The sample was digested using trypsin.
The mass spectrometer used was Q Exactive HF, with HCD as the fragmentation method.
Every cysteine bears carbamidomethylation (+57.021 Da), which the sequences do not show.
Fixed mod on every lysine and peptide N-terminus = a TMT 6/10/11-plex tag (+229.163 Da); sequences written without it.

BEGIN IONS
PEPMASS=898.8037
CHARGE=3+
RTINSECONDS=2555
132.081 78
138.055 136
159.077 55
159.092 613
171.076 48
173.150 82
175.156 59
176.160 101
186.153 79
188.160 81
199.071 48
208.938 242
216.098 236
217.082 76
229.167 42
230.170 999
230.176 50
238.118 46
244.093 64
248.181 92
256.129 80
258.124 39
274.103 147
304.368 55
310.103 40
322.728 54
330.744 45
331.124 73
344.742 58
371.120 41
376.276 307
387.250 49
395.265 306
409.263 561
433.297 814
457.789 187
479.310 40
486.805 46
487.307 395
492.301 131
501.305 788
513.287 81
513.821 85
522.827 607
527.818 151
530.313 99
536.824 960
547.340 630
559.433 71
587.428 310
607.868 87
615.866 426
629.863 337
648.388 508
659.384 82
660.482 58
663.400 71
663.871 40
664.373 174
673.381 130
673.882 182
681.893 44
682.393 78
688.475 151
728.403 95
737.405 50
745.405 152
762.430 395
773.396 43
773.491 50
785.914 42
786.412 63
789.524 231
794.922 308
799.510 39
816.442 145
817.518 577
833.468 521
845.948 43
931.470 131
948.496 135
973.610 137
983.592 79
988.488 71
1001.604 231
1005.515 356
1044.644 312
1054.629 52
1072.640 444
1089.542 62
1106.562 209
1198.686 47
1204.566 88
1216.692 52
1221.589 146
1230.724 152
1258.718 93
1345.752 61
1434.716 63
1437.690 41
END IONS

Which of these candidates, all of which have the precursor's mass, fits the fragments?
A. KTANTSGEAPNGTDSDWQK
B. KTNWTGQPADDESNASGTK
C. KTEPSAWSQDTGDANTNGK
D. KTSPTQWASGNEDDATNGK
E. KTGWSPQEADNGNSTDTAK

C, i.e. KTEPSAWSQDTGDANTNGK. In terms of matched b and y ions, the counts are 4 for A, 4 for B, 27 for C, 10 for D and 5 for E.

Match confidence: very strong
Peak labels: tag ion at 230.170; b6(2+) at 536.824; y2 at 433.297; b5(2+) at 501.305; y3 at 547.340; immonium W at 159.092; b3 at 817.518; b3(2+) at 409.263; y6 at 833.468; y4 at 648.388; b6 at 1072.640; y5 at 762.430; y8 at 1005.515; b7(2+) at 629.863; a6 at 1044.644; b1 at 587.428; b10(2+) at 794.922; y1 at 376.276; int. SQ at 216.098; b5 at 1001.604; a3 at 789.524; y9 at 1106.562; b4(2+) at 457.789; b8(2+)+i at 673.882; b8-18(2+) at 664.373; a7 at 1230.724; y5-17 at 745.405; b2 at 688.475; b6-18(2+) at 527.818; int. DTG at 274.103; y10 at 1221.589; y6-17 at 816.442; a5 at 973.610; y7 at 948.496; b13(2+) at 931.470; b5-18(2+) at 492.301; b8(2+) at 673.381; y3-17 at 530.313; b9-18(2+) at 728.403; b7 at 1258.718; y10-17 at 1204.566; int. PSA at 256.129; b5-18 at 983.592; int. DT at 217.082; int. SQD at 331.124; a1 at 559.433; y8-17 at 988.488; int. QD at 244.093; b10-17(2+) at 786.412; y9-17 at 1089.542; b8 at 1345.752; a2 at 660.482; b2(2+) at 344.742; int. SA at 159.077; b6-18 at 1054.629; b9(2+) at 737.405; int. DT-18 at 199.071; int. PSA-18 at 238.118; b10-18(2+) at 785.914; b3-18 at 799.510; int. AW at 258.124